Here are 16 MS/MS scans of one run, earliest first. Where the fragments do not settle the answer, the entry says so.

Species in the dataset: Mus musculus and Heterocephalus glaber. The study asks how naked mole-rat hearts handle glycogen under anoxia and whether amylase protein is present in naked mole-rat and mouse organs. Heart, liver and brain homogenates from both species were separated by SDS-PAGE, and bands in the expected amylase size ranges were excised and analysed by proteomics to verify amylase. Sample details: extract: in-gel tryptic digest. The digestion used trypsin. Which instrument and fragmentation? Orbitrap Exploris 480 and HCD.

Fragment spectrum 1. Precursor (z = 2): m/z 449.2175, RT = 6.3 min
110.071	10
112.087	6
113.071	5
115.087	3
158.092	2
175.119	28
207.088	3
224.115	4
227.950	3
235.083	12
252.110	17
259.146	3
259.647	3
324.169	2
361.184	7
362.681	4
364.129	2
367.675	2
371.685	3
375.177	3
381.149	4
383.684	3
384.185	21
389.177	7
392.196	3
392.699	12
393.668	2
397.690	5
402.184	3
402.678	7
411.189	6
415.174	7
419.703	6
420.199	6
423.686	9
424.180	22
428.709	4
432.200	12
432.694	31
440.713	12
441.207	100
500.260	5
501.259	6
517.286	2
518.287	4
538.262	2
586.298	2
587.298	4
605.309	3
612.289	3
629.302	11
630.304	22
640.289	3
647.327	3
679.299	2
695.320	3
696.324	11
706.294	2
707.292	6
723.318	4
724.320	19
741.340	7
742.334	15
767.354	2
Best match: NHERGER 98%
Share of listed intensity explained: 24%
Matched peaks: Imm-H at 110.071, Imm-R-NH3 at 112.087, y1-NH3+ at 158.092, y1+ at 175.119, a2+ at 224.115, b2-NH3+ at 235.083, b2+ at 252.110, y4++ at 259.146, y3+ at 361.184, b3-NH3+ at 364.129, b3+ at 381.149, y6-NH3++ at 383.684, y6++ at 392.196, y4-NH3+ at 500.260, y4+ at 517.286, y5-NH3+ at 629.302, a6+ at 695.320, b6-NH3+ at 706.294, b6+ at 723.318

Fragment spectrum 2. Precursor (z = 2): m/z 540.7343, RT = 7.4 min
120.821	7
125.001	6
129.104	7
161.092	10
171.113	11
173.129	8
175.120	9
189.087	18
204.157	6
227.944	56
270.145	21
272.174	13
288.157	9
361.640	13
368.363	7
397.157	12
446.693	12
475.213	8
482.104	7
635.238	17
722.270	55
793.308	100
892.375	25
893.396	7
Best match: STVASC(+57.02)M(+15.99)H(+15.99)R 90%
Share of listed intensity explained: 72%
Matched peaks: a2+ at 161.092, int VA at 171.113, y1+ at 175.120, b2+ at 189.087, b3-H2O+ at 270.145, b3+ at 288.157, y5++ at 361.640, y6++ at 397.157, y7++ at 446.693, y3+ at 475.213, y4+ at 635.238, y5+ at 722.270, y6+ at 793.308, y7+ at 892.375

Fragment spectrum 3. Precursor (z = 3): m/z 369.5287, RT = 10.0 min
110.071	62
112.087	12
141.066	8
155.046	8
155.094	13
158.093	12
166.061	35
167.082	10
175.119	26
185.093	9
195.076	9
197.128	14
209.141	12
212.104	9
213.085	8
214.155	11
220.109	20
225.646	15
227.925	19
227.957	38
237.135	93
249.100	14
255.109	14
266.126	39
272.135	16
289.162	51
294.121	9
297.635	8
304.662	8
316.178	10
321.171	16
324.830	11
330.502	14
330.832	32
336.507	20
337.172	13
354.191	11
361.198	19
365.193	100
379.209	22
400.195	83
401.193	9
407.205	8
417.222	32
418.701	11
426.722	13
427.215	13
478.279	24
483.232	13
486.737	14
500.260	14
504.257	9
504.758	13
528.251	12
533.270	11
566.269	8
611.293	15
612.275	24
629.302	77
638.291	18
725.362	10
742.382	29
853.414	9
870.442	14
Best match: VHQLET(-18.01)QNR 90%
Share of listed intensity explained: 66%
Matched peaks: Imm-H at 110.071, Imm-R-NH3 at 112.087, y1-NH3+ at 158.093, y1+ at 175.119, int ET(-18.01)-CO at 185.093, int ET(-18.01)-H2O at 195.076, a2+ at 209.141, int T(-18.01)Q at 212.104, int ET(-18.01) at 213.085, b2+ at 237.135, int HQ at 266.126, y2-NH3+ at 272.135, y2+ at 289.162, y8+++ at 336.507, b6-NH3++ at 337.172, b3+ at 365.193, int HQL at 379.209, y3-NH3+ at 400.195, y3+ at 417.222, y7-H2O++ at 426.722, y7-NH3++ at 427.215, b4+ at 478.279, y4-NH3+ at 483.232, y4+ at 500.260, y8++ at 504.257, y5-H2O+ at 611.293, y5-NH3+ at 612.275, y5+ at 629.302, y6-NH3+ at 725.362, y6+ at 742.382, y7-NH3+ at 853.414, y7+ at 870.442

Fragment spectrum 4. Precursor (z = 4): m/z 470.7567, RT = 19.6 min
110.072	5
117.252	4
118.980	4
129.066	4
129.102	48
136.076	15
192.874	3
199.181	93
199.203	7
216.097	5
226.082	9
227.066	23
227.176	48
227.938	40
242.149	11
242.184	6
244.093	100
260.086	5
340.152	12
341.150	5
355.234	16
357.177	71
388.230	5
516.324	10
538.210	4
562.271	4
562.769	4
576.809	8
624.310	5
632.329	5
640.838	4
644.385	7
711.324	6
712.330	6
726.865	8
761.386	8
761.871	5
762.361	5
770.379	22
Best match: LKVSGN(+0.98)QHEELQNVRK 75% or LKVSGNQ(+0.98)HEELQNVRK 10%
Localization is not certain.
Matched peaks, assuming the first: Imm-H at 110.072, y1-H2O+ at 129.102, b2+ at 242.184, y4+ at 516.324, b10++ at 562.271, b10++ isotope at 562.769, y9++ at 576.809, y10-NH3++ at 632.329, y10++ at 640.838, y5+ at 644.385, y12++ at 726.865, y13-NH3++ at 761.871, y13++ at 770.379

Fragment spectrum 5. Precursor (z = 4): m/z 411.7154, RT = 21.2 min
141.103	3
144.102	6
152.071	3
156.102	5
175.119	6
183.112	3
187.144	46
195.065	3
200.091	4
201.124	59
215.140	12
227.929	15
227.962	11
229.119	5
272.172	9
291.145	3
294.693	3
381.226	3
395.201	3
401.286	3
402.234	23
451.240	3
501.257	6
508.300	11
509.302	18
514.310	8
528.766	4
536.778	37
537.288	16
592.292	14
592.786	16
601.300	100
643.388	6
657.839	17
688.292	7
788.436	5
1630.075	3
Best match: DITLEASREN(+0.98)NKPR 90%
Share of listed intensity explained: 67%
Matched peaks: y1+ at 175.119, int IT-CO at 187.144, a2+ at 201.124, int IT at 215.140, b2+ at 229.119, y2+ at 272.172, y8++ at 501.257, y4+ at 514.310, y9++ at 536.778, y10-H2O++ at 592.292, y10-NH3++ at 592.786, y10++ at 601.300, y11++ at 657.839

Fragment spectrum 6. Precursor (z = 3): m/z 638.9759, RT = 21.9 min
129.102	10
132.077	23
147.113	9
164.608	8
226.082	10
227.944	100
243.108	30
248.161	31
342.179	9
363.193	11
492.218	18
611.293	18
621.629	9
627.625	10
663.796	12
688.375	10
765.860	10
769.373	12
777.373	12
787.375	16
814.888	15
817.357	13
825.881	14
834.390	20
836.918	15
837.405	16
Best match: NQVTATKADGSTQVIDTK with a calcium ion in place of two protons (+37.947 Da); the site is not settled 40%
Matched peaks: y1-H2O+ at 129.102, y1+ at 147.113, b2-NH3+ at 226.082, b2+ at 243.108, y2+ at 248.161, b3+ at 342.179, y3+ at 363.193, y15++ at 787.375, b16-NH3++ at 825.881, b16++ at 834.390, y16++ at 836.918

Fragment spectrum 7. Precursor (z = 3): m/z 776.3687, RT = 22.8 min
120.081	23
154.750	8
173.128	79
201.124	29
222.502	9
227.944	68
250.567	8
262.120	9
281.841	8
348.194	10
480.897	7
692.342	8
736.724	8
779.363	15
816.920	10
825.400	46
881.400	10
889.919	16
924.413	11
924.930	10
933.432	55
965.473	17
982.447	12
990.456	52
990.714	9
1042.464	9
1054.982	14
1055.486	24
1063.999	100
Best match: TVFNSETPSRQN(+0.98)SVSSNTSQR 60% or TVFNSETPSRQ(+0.98)NSVSSNTSQR 30%
Localization is not certain.
Matched peaks, assuming the first: Imm-F at 120.081, a2+ at 173.128, b2+ at 201.124, int FN at 262.120, b3+ at 348.194, y6+ at 692.342, b7+ at 779.363, y15++ at 825.400, y16-NH3++ at 881.400, y16++ at 889.919, y17-H2O++ at 924.413, y17-NH3++ at 924.930, y17++ at 933.432, y9+ at 965.473, y18++ at 990.456, y19-H2O++ at 1054.982, y19-NH3++ at 1055.486, y19++ at 1063.999

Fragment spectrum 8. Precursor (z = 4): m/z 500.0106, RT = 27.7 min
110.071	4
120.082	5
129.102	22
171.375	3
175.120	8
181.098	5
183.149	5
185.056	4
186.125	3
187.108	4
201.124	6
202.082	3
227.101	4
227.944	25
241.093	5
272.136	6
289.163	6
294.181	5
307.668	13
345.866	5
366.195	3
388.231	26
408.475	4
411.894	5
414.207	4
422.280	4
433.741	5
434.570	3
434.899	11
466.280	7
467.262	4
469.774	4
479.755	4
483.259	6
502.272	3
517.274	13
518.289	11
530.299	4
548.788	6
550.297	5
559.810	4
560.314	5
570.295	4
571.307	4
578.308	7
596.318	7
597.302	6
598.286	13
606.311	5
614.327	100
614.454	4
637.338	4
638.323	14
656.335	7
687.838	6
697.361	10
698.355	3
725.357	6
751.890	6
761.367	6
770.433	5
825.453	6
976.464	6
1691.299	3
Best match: SNT(-18.01)PIKVDGKDVM(+15.99)PEVNR 85%
Share of listed intensity explained: 48%
Matched peaks: y1+ at 175.120, int T(-18.01)P at 181.098, b2-NH3+ at 185.056, int GK at 186.125, b2+ at 202.082, y2-NH3+ at 272.136, y2+ at 289.163, int T(-18.01)PI at 294.181, y5++ at 307.668, y3+ at 388.231, int T(-18.01)PIK at 422.280, y4+ at 517.274, b16+++ at 570.295, y5-H2O+ at 596.318, y5-NH3+ at 597.302, y5+ at 614.327, y17+++ at 637.338, y12++ at 687.838, y6-CH4SO+ at 697.361, y13++ at 751.890, y6+ at 761.367

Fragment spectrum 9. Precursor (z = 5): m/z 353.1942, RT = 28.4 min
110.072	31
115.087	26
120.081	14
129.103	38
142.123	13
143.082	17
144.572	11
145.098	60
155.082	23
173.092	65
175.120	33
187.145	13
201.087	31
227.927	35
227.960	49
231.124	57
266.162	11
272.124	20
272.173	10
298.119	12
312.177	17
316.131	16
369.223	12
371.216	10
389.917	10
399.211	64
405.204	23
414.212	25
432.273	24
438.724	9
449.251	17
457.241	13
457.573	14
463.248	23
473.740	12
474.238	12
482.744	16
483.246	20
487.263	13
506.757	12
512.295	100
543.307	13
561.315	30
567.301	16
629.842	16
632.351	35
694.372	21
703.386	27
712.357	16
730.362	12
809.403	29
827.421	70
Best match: ITAAEALKHPW(+31.99)ISHR 90%
Share of listed intensity explained: 40%
Matched peaks: Imm-H at 110.072, y1+ at 175.120, a2+ at 187.145, int AAE at 272.124, y2+ at 312.177, y3+ at 399.211, y6-H2O++ at 405.204, y6++ at 414.212, y7-H2O++ at 473.740, y7-H2O++ isotope at 474.238, y7++ at 482.744, y4+ at 512.295, y10-H2O++ at 629.842, y11-H2O++ at 694.372, y5-H2O+ at 712.357, y5+ at 730.362, y6-H2O+ at 809.403, y6+ at 827.421

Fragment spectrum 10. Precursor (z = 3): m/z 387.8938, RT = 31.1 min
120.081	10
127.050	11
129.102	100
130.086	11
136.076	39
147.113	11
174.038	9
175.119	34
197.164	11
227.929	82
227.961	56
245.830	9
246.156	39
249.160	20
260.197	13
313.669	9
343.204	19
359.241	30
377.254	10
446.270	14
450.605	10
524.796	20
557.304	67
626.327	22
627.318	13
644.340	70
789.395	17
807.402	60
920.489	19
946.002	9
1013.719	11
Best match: IKLYSE(-18.01)SLAR 70% or IKLYS(-18.01)ESLAR 15%
Localization is not certain.
Matched peaks, assuming the first: Imm-Y at 136.076, y1+ at 175.119, y2+ at 246.156, y6-H2O++ at 313.669, y3+ at 359.241, y4+ at 446.270, y9++ at 524.796, y5+ at 557.304, y6-H2O+ at 626.327, y6-NH3+ at 627.318, y6+ at 644.340, y7-H2O+ at 789.395, y7+ at 807.402, y8+ at 920.489

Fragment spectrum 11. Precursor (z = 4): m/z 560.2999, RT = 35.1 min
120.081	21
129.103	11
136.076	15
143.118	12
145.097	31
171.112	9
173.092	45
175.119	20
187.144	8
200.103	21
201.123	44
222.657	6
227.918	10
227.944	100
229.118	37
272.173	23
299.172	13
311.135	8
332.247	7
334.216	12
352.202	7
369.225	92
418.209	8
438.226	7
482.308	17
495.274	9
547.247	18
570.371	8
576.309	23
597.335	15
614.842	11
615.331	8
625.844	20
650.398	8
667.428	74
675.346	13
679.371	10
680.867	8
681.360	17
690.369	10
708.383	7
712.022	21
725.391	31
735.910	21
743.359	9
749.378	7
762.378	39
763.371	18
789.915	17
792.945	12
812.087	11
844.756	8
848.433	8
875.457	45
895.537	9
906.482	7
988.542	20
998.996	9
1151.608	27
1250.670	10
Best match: LDDLVSKSEVLGTHSKAFYK selected as M+1 40%
Matched peaks: Imm-F at 120.081, y1-H2O+ at 129.103, Imm-Y at 136.076, a2+ at 201.123, b2+ at 229.118, y10++ at 576.309, y11++ at 625.844, b13++ at 679.371, y12-H2O++ at 681.360, y12++ at 690.369, y6-H2O+ at 725.391, y10+ at 1151.608, y11+ at 1250.670

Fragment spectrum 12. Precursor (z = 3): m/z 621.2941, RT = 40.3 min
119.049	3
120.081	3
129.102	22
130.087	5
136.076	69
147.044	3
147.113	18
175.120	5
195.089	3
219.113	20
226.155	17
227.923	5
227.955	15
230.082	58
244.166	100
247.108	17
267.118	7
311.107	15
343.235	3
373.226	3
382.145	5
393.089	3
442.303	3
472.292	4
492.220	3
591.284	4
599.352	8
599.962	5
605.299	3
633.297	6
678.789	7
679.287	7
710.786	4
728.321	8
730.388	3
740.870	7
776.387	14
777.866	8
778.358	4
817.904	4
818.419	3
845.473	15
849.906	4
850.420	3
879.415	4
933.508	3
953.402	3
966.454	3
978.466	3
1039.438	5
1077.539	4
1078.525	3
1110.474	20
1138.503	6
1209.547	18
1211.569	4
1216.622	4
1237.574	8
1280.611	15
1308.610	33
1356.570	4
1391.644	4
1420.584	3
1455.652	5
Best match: unknown

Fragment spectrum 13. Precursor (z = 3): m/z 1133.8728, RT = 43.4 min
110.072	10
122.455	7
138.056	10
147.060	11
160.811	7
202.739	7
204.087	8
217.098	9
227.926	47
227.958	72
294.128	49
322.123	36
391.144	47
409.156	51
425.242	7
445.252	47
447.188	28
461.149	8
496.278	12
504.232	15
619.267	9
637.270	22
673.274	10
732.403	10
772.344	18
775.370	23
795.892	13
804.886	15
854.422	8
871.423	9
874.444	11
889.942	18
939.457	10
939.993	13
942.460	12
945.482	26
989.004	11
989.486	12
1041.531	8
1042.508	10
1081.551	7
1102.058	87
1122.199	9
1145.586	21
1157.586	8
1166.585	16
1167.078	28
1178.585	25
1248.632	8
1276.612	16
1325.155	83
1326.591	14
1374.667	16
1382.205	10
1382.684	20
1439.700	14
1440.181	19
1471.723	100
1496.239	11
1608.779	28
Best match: C(+71.04)FSIDNPGYEPEVVAVHPGGDTVAVGGTDGNVR 75%
Matched peaks: Imm-H at 110.072, a1+ at 147.060, a2+ at 294.128, b2+ at 322.123, b3-H2O+ at 391.144, b3+ at 409.156, int PEVV at 425.242, y4+ at 445.252, int PGYE at 447.188, int PEVVA at 496.278, b4-H2O+ at 504.232, b5-H2O+ at 619.267, b5+ at 637.270, y8+ at 775.370, y17-H2O++ at 795.892, y17++ at 804.886, y18++ at 854.422, y9+ at 874.444, y19++ at 889.942, y10+ at 945.482, y21++ at 989.004, y23++ at 1102.058, y12+ at 1145.586, y24-H2O++ at 1157.586, y24++ at 1166.585, y24++ isotope at 1167.078, y26++ at 1276.612, y27++ at 1325.155, y15+ at 1374.667, y29++ at 1439.700, y16+ at 1471.723, y30++ at 1496.239, y17+ at 1608.779

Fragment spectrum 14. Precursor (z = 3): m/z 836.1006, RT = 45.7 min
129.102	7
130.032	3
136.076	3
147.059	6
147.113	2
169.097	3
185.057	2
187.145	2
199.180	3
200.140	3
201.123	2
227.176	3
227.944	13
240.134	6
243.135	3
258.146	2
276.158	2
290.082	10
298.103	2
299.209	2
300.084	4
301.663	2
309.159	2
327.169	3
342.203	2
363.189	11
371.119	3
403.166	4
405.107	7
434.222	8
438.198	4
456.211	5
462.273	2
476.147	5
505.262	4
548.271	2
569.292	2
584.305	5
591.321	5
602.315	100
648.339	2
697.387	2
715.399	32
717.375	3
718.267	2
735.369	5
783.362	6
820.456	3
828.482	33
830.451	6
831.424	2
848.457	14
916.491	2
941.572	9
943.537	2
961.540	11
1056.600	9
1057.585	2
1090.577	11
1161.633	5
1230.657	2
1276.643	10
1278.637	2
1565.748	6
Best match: EVYQKIETVN(+0.98)KSWNALAAPSEK 50% or EVYQKIETVNKSWN(+0.98)ALAAPSEK 25%
Matched peaks, assuming the first: y1-H2O+ at 129.102, Imm-Y at 136.076, y1+ at 147.113, a2+ at 201.123, int AAP at 240.134, y2-H2O+ at 258.146, y2+ at 276.158, y6++ at 301.663, int AAPS at 327.169, y3+ at 363.189, y6-H2O+ at 584.305, y6+ at 602.315, b5+ at 648.339, y7-H2O+ at 697.387, y7+ at 715.399, b9+ at 1090.577

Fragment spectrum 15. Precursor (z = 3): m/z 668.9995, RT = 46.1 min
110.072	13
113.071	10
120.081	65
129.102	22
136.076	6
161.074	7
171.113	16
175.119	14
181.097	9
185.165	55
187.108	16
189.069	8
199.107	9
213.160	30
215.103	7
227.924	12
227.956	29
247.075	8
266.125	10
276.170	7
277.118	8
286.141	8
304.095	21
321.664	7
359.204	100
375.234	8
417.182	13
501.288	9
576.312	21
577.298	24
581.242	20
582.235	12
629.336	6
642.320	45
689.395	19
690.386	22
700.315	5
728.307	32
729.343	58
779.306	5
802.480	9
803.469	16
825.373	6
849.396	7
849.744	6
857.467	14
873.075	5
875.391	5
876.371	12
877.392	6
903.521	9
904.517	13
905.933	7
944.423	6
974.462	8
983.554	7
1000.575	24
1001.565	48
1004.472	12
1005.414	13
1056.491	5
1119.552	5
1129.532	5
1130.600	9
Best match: HQSGGNFFEPTLLSN(+0.98)VTR 90%
Share of listed intensity explained: 31%
Matched peaks: Imm-H at 110.072, Imm-F at 120.081, y1+ at 175.119, b2+ at 266.125, y2+ at 276.170, y3+ at 375.234, y9++ at 501.288, y5+ at 577.298, b6+ at 581.242, y6+ at 690.386, a7+ at 700.315, b7+ at 728.307, y7+ at 803.469, b8+ at 875.391, y8+ at 904.517, y9-H2O+ at 983.554, y9+ at 1001.565, y10+ at 1130.600

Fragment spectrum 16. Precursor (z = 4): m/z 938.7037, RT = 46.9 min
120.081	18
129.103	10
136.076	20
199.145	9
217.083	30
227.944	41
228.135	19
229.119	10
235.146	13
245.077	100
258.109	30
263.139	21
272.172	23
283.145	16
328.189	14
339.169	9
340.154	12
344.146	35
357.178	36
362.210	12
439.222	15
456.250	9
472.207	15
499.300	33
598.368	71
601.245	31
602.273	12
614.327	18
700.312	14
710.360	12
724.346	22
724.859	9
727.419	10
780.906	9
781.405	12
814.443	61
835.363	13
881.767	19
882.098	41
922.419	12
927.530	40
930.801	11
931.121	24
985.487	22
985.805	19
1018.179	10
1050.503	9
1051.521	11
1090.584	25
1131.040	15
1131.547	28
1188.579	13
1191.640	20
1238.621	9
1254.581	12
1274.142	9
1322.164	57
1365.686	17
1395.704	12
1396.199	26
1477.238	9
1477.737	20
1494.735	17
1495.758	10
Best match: DEVQEVVYFPAVDHDAESKVEC(+71.04)TYISIDQVPR 90%
Share of listed intensity explained: 66%
Matched peaks: Imm-F at 120.081, Imm-Y at 136.076, int VV at 199.145, a2+ at 217.083, int VQ at 228.135, int EV at 229.119, int VY-CO at 235.146, b2+ at 245.077, int QE at 258.109, int VY at 263.139, y2+ at 272.172, int EVV at 328.189, int EVQ-H2O at 339.169, b3+ at 344.146, int EVQ at 357.178, int VVY at 362.210, int VQEV at 456.250, b4+ at 472.207, y4+ at 499.300, b5+ at 601.245, y5+ at 614.327, b6+ at 700.312, y6+ at 727.419, y7+ at 814.443, y23+++ at 881.767, y23+++ isotope at 882.098, y8+ at 927.530, y24+++ at 930.801, y26+++ at 1018.179, y9+ at 1090.584, y19++ at 1131.040, y19++ isotope at 1131.547, y20++ at 1188.579, y10+ at 1191.640, y23++ at 1322.164, y11+ at 1365.686, y12+ at 1494.735